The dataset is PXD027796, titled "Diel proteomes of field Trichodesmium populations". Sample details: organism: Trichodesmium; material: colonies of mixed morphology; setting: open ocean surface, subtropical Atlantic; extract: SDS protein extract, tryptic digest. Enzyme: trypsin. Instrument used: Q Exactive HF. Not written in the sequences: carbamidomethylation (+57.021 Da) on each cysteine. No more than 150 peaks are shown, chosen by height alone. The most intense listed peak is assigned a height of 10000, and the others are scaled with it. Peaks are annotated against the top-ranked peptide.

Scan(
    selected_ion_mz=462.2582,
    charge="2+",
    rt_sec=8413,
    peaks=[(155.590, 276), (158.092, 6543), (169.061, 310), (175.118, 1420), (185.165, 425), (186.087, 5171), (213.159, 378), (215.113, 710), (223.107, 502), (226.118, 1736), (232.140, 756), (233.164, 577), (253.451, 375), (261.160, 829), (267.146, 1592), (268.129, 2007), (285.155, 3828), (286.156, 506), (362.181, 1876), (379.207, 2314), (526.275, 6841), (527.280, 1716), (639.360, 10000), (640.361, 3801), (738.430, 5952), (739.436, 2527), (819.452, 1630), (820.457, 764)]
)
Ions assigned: [(175.118, "y1 +R"), (232.140, "y2 +G"), (379.207, "y3 +F"), (526.275, "y4 +F"), (639.360, "y5 +L"), (738.430, "y6 +V"), (186.087, "b2 +NA"), (285.155, "b3 +V"), (215.113, "y2-NH3"), (362.181, "y3-NH3"), (169.061, "b2-NH3"), (267.146, "b3-H2O"), (268.129, "b3-NH3"), (158.092, "a2"), (185.165, "VL-CO internal"), (213.159, "VL internal"), (233.164, "LF-CO internal"), (261.160, "LF internal"), (286.156, "b3 M+1"), (527.280, "y4 M+1"), (640.361, "y5 M+1"), (739.436, "y6 M+1")]
Possible peptides:
  NAVLFFGR - 0.99
Modified residues: none; Molecular formula: C44H66N12O10; Error: -0.7 ppm; Backbone bonds with an ion: 6 of 7; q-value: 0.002; Peptide ends: one end was not made by the enzyme